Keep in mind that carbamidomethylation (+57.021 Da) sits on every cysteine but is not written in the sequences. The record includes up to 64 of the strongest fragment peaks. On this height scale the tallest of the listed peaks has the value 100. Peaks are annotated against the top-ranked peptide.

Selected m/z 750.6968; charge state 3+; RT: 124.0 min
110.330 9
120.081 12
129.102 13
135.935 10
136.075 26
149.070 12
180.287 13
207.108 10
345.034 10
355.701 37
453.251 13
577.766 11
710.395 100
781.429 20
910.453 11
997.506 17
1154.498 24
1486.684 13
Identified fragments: 120.081 -> imm. F | 136.075 -> imm. Y | 355.701 -> y6++ | 710.395 -> y6 | 781.429 -> y7 | 997.506 -> y9 | 1154.498 -> b10
ID: FKEGDEVYADVSEAPLNNPR
Confidence: 0.60
Alternatives: none

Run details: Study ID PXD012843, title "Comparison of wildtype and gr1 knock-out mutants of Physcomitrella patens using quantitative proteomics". The sample was taken from Physcomitrium patens. Sample conditions: material: protonema; treatment: low light; mixed genotypes: wild type background (plastid roGFP2 sensor line) and gr1 knockout. The protease used was trypsin. Instrument: Q Exactive; fragmentation: HCD.